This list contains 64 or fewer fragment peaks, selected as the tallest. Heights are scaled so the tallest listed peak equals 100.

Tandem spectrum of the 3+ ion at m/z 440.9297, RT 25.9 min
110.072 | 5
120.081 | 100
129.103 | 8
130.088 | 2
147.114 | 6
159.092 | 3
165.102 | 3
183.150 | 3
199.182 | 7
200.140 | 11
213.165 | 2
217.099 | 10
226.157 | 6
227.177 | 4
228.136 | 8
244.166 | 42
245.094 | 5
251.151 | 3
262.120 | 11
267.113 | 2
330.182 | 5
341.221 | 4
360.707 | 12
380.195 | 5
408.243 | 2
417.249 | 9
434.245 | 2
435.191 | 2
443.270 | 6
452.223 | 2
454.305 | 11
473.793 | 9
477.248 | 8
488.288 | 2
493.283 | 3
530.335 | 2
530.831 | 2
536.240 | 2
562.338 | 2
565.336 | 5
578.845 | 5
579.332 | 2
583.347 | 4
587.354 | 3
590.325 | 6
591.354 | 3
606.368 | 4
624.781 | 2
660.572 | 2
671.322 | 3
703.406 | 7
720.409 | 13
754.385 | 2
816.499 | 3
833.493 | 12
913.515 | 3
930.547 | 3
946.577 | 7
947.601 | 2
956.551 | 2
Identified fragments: [(147.114, "y1"), (244.166, "y2"), (454.305, "y4"), (583.347, "y5"), (720.409, "y6"), (360.707, "y6^2"), (833.493, "y7"), (417.249, "y7^2"), (946.577, "y8"), (473.793, "y8^2"), (530.335, "y9^2"), (587.354, "y10^2"), (262.120, "b2"), (488.288, "b4"), (434.245, "b7^2"), (129.103, "y1-H2O"), (130.088, "y1-NH3"), (226.157, "y2-H2O"), (565.336, "y5-H2O"), (408.243, "y7-H2O^2"), (578.845, "y10-NH3^2"), (245.094, "b2-NH3"), (199.182, "internal-II-CO"), (200.140, "internal-NI-CO"), (227.177, "internal-II"), (228.136, "internal-NI"), (251.151, "internal-LH"), (341.221, "internal-NII"), (380.195, "internal-LHE"), (477.248, "internal-LHEP"), (493.283, "internal-ILHE"), (110.072, "Imm-H"), (120.081, "Imm-F")]
ID: FNIILHEPIPK
Confidence: firm
Other possibilities: none close
Calculated monoisotopic mass: 1319.7602 Da
Share of listed intensity explained: 79%
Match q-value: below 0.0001
From protein: Cyclopropane-fatty-acyl-phospholipid synthase (DEACI_1474, A0A8S0VX35)
Organism: Acididesulfobacillus acetoxydans
Observed mass: 1319.767 Da

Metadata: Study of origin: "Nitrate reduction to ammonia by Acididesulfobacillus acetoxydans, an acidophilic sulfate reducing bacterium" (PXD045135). Species sampled: Acididesulfobacillus acetoxydans. Experimental condition: strain: DSM 29876; material: cells; medium: anoxic basal medium with glycerol and yeast extract; time: mid-exponential phase; treatment: nitrate as electron acceptor (20 mM nitrate). Protease: trypsin. Measured on Orbitrap Exploris 480 (HCD).